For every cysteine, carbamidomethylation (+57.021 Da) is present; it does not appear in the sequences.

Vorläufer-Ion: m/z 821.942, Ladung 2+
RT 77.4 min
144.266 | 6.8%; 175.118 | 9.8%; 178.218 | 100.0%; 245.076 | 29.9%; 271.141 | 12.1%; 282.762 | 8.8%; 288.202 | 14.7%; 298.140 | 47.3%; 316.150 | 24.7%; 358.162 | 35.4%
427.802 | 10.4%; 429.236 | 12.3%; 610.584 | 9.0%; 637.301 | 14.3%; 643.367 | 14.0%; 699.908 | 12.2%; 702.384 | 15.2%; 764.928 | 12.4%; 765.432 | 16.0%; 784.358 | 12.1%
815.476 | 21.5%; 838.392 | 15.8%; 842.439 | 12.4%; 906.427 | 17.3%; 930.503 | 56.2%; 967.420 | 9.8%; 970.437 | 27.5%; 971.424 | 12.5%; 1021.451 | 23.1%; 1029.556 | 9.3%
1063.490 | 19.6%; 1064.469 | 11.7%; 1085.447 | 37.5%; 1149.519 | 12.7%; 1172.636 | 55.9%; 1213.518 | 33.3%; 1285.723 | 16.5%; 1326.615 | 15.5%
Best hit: DELLK[GG]DLQQSIAR
Chance of being right: 99%
Not ruled out: nothing close
Calculated mass: 1641.8686 Da
Intensity explained: 32%
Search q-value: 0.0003
Protein match: Programmed cell death 6-interacting protein (PDCD6IP, Q8WUM4)
Species: Homo sapiens
Precursor neutral mass: 1641.869 Da
Fragment ions: 175.118 y1, 245.076 b2, 358.162 b3, 643.367 y10^2, 699.908 y11^2, 702.384 y6, 815.476 y7, 930.503 y8, 1172.636 y9, 1285.723 y10

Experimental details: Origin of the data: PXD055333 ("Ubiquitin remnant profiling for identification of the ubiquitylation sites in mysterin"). Sample origin: Homo sapiens. For digestion, trypsin was used. The measurements used Orbitrap Fusion Lumos as the mass spectrometer and HCD for fragmentation.